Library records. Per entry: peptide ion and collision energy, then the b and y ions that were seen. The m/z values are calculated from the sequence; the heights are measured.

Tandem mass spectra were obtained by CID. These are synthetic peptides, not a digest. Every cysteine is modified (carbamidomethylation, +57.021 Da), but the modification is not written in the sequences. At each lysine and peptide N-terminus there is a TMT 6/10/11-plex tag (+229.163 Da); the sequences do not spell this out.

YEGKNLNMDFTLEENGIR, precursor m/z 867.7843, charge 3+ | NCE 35
345.224 (3) y3
393.234 (3) b1
459.267 (13) y4
468.781 (3) b4 2+
522.276 (8) b2
525.803 (12) b5 2+
579.298 (1) b3
582.345 (6) b6 2+
588.310 (11) y5
639.366 (31) b7 2+
704.887 (13) b8 2+
717.353 (7) y6
719.835 (5) y12 2+
762.400 (100) b9 2+
776.377 (1) y13 2+
830.437 (13) y7
833.399 (3) y14 2+
835.934 (80) b10 2+
886.458 (15) b11 2+
931.484 (9) y8
936.555 (1) b4
943.000 (5) b12 2+
1007.521 (24) b13 2+
1012.028 (2) y15 2+
1040.538 (17) y16 2+
1050.598 (2) b5
1072.043 (17) b14 2+
1078.553 (42) y9
1105.060 (11) y17 2+
1129.064 (3) b15 2+
1157.575 (9) b16 2+
1163.682 (2) b6
1193.580 (9) y10
1214.117 (12) b17 2+
1277.725 (2) b7
1324.620 (5) y11
1438.663 (5) y12
1551.747 (2) y13

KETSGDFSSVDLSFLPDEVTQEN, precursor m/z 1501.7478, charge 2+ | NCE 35
491.210 (2) y4
587.428 (7) b1
590.278 (1) y5
716.471 (9) b2
719.321 (2) y6
806.417 (30) b11 2+
817.518 (6) b3
862.959 (15) b12 2+
904.550 (6) b4
906.475 (17) b13 2+
931.400 (49) y8
961.572 (6) b5
980.009 (17) b14 2+
1036.551 (34) b15 2+
1044.484 (17) y9
1076.599 (98) b6
1085.078 (2) b16 2+
1142.591 (17) b17 2+
1191.553 (6) y10
1207.112 (14) b18 2+
1223.667 (15) b7
1256.647 (28) b19 2+
1278.585 (5) y11
1307.170 (5) b20 2+
1310.699 (13) b8
1371.200 (10) b21 2+
1391.669 (8) y12
1397.731 (16) b9
1435.721 (48) b22 2+
1611.827 (100) b11
1692.796 (1) y15
1724.911 (46) b12
1811.943 (22) b13
1926.897 (5) y17
1959.011 (46) b14

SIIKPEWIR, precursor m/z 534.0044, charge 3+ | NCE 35
175.119 (19) y1
288.203 (2) y2
317.202 (9) b1
430.286 (13) b2
450.818 (62) b4 2+
474.282 (41) y3
499.344 (5) b5 2+
529.321 (2) y6 2+
543.370 (8) b3
563.865 (100) b6 2+
585.863 (18) y7 2+
603.325 (1) y4
642.406 (41) y8 2+
656.905 (79) b7 2+
700.378 (30) y5
713.447 (67) b8 2+
900.628 (3) b4
1057.636 (2) y6
1126.724 (1) b6

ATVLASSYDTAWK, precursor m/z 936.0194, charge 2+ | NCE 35
301.207 (13) b1
376.276 (31) y1
402.255 (31) b2
501.323 (58) b3
562.355 (42) y2
614.407 (72) b4
633.392 (23) y3
685.445 (57) b5
734.440 (100) y4
735.396 (48) y11 2+
772.477 (31) b6
849.467 (23) y5
859.509 (14) b7
1012.530 (28) y6
1022.572 (4) b8
1099.562 (32) y7
1137.599 (68) b9
1186.594 (62) y8
1238.647 (8) b10
1257.631 (52) y9
1309.684 (18) b11
1370.715 (33) y10
1469.784 (12) y11
1495.763 (8) b12
1570.831 (11) y12

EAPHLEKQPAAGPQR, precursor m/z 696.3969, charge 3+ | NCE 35
303.178 (6) y2
332.684 (8) b4 2+
359.213 (45) b1
389.226 (3) b5 2+
400.230 (6) y3
412.722 (1) y8 2+
430.250 (47) b2
453.748 (7) b6 2+
457.252 (20) y4
527.303 (6) b3
528.289 (17) y5
591.351 (67) y9 2+
599.326 (8) y6
632.377 (54) b7 2+
655.873 (31) y10 2+
664.362 (100) b4
712.415 (37) y11 2+
744.932 (4) b9 2+
777.446 (16) b5
780.944 (47) y12 2+
815.969 (41) b11 2+
824.437 (21) y8
829.470 (59) y13 2+
844.480 (28) b12 2+
864.989 (34) y14 2+
893.007 (2) b13 2+
906.488 (37) b6
957.036 (74) b14 2+
1181.695 (9) y9
1310.738 (3) y10
1391.805 (1) b8
1423.822 (1) y11

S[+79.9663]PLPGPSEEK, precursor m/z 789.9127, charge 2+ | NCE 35
376.276 (13) y1
397.169 (41) b1
486.764 (17) y7 2+
505.318 (9) y2
591.832 (2) y9 2+
607.305 (48) b3
634.361 (4) y3
704.358 (1) b4
721.393 (2) y4
761.380 (11) b5
818.446 (13) y5
858.432 (1) b6
875.467 (4) y6
972.520 (100) y7
1074.507 (3) b8
1085.604 (2) y8
1182.657 (76) y9
1203.550 (5) b9